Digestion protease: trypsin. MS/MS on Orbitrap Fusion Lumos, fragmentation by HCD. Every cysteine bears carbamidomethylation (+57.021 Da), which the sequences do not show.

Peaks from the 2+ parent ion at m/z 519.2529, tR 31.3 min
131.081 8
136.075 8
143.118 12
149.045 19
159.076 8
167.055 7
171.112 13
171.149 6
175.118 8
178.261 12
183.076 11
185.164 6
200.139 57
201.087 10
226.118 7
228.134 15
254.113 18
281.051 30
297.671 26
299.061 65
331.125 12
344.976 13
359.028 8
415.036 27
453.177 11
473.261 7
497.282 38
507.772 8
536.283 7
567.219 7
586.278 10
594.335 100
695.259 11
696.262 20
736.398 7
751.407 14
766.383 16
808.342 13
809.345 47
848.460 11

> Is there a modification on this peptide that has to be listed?
Yes. On the peptide: acetylation on the N-terminus.

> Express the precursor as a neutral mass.
1036.491 Da, i.e. (m/z − 1.00728) × 2.

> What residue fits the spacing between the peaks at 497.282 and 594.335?
gap=97.053; residue=proline (P); residue mass=97.053

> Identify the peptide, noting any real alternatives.
[Acetyl]-ASAGDPPAGPR (99%)

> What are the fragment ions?
y1+ 175.118; y5+ 497.282; y6+ 594.335; y6++ 297.671; y8+ 766.383; b2+ 201.087; b2-H2O+ 183.076; b3-H2O+ 254.113; internal-PAG 226.118; internal-SAGD 331.125

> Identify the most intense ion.
At m/z 594.335 the ion is y6+, which denotes the last 6 residues (PPAGPR), charge 1+.

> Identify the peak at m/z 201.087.
The peak at m/z 201.087 comes from b2+, that is, the first 2 residues (AS), charge 1+.